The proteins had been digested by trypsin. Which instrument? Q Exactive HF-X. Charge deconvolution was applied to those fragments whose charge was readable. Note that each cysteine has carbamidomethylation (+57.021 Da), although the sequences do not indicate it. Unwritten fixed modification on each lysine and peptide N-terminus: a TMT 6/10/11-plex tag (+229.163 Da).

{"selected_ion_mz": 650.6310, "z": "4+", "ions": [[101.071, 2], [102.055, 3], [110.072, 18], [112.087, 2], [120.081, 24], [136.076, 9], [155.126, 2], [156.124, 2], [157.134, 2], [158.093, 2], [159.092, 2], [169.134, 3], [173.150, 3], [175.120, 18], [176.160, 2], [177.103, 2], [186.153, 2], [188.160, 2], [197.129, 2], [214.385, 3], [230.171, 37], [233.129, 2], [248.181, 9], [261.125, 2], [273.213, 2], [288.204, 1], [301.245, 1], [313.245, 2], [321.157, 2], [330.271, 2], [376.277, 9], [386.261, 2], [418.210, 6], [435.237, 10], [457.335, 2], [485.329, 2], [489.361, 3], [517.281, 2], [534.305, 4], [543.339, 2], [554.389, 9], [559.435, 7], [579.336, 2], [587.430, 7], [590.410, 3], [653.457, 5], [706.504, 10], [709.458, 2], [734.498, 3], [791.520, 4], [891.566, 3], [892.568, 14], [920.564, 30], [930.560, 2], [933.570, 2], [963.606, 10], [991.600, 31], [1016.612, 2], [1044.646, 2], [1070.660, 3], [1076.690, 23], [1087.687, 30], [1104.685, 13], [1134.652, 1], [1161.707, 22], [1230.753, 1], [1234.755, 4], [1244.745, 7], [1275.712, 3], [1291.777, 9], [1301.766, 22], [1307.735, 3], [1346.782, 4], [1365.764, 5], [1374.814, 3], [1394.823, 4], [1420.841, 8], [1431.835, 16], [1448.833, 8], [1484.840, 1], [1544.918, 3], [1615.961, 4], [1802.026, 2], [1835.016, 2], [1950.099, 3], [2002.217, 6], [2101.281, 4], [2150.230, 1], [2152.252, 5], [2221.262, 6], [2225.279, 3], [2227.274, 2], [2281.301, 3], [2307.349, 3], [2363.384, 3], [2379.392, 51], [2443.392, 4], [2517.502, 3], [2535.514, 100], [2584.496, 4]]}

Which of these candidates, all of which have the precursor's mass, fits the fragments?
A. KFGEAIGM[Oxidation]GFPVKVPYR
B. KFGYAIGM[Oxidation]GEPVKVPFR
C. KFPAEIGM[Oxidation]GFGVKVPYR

A, i.e. KFGEAIGM[Oxidation]GFPVKVPYR. Counting the matched b and y ions gives 15 for A, 4 for B and 6 for C.

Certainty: almost certain, 99%
Interpreted peaks:
102.055,immonium E
112.087,immonium R-17
120.081,immonium F
136.076,immonium Y
158.093,y1-17
175.120,y1
230.171,cleaved tag
321.157,y2-17
418.210,y3-17
435.237,y3
517.281,y4-17
534.305,y4
554.389,int PVK
559.435,a1
587.430,b1
653.457,int PVKV
706.504,a2
734.498,b2
791.520,b3
891.566,y5
892.568,a4
920.564,b4
963.606,a5
991.600,b5
1070.660,y7-17
1076.690,a6
1087.687,y7
1104.685,b6
1161.707,b7
1234.755,y8
1244.745,b8-64
1291.777,y9
1301.766,b9-64
1365.764,b9
1374.814,y10-64
1431.835,y11-64
1448.833,b10-64
1544.918,y12-64
1615.961,y13-64
1802.026,y15-64
2002.217,b13-64
2101.281,b14-64